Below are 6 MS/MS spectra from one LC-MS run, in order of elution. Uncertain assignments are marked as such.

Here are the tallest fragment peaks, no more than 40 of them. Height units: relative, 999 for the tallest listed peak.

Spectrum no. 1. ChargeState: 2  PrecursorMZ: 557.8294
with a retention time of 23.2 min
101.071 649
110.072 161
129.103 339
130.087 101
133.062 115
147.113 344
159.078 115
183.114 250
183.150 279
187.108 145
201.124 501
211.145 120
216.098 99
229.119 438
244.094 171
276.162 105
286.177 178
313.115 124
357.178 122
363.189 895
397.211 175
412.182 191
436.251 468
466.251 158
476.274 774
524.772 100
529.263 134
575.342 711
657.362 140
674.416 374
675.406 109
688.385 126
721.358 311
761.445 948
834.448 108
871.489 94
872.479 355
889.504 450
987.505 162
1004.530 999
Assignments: nothing assigned
Possible identities: no peptide assigned

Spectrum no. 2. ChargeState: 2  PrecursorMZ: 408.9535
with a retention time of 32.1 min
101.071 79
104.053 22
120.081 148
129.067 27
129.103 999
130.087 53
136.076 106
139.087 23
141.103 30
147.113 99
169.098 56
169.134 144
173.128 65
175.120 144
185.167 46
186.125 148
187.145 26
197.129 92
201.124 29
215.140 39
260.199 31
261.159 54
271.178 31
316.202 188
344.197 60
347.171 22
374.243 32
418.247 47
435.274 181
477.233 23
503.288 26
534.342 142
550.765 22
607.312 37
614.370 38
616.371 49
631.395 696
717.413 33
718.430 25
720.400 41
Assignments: nothing assigned
Possible identities: unassigned

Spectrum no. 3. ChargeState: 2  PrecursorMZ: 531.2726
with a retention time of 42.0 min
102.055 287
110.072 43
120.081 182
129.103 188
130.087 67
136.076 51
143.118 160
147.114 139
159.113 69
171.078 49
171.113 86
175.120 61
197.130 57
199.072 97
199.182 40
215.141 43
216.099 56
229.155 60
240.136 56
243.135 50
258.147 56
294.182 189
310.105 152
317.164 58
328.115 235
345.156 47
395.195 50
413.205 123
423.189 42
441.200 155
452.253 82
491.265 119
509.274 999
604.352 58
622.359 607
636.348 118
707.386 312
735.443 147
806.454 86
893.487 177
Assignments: nothing assigned
Possible identities: none found

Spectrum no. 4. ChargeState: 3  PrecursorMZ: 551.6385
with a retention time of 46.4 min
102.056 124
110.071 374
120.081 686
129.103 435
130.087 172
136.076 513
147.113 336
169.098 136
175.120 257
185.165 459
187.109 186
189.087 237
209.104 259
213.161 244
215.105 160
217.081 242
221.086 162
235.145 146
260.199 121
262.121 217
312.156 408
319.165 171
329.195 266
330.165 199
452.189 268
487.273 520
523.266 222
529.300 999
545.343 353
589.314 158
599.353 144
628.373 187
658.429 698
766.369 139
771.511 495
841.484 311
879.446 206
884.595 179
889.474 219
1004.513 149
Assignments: nothing assigned
Possible identities: unidentified

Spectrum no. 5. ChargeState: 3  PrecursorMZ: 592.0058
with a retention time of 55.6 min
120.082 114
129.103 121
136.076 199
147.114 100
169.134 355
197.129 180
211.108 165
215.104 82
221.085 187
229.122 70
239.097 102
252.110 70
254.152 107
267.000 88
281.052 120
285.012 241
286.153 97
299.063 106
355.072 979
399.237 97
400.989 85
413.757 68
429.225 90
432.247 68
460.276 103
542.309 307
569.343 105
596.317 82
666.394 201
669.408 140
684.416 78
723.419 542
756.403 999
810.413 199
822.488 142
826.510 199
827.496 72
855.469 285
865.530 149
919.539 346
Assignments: nothing assigned
Possible identities: unknown

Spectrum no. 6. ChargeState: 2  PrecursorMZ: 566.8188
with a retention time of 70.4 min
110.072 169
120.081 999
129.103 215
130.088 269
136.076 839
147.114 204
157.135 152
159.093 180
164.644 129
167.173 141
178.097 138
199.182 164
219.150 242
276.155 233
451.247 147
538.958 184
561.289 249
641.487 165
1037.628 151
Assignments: nothing assigned
Possible identities: no peptide assigned

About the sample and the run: This sample is of Saccharomyces cerevisiae origin. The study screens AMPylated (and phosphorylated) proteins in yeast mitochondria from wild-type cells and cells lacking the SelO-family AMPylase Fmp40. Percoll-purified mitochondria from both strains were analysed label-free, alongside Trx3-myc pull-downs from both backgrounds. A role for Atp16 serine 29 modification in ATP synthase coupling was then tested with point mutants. Recorded for this sample: material: mitochondria; genotype: wild type; method: Orbitrap Exploris 480, DDA positive mode. Proteolysis was carried out with trypsin. Fragmentation used: HCD.